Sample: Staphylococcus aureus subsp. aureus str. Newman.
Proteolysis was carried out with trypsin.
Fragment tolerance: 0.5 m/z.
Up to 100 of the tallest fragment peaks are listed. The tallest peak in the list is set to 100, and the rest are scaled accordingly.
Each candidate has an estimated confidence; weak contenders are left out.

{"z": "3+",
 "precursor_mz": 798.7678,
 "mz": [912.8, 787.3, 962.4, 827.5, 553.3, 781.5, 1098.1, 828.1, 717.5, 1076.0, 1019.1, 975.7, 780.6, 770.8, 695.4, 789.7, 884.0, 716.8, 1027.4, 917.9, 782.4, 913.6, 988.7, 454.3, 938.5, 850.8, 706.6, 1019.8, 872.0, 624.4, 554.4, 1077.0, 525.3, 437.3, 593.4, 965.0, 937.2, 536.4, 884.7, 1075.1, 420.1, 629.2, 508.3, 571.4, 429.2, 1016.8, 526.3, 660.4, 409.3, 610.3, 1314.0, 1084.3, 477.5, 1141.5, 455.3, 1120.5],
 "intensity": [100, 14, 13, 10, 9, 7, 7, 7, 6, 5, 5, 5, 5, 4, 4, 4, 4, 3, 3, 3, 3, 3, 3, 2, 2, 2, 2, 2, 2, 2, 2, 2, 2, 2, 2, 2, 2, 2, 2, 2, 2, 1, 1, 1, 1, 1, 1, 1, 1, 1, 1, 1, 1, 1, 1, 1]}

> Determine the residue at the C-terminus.
Residue: lysine (K).

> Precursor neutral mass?
2393.282 Da. Working: subtract the proton mass 1.00728 from the m/z, then multiply by 3.

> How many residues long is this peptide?
A total of 20 residues.

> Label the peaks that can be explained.
912.8 is y15++, 962.4 is y16++, 827.5 is y13++, 553.3 is b5-H2O, 1076.0 is y18++, 1019.1 is y17++, 770.8 is y12++, 884.0 is y14++, 938.5 is b16++, 554.4 is b5-H2O isotope

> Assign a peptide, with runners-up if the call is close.
ENNNVGIINIYFEILEDK(+8)IK(+8)
Estimated probability: 0.99
Next best: none

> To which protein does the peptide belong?
Serine-protein kinase RsbW (rsbW, A6QIR1), residues 61 to 80.

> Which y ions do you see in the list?
y12, y13, y14, y15, y16, y17 and y18.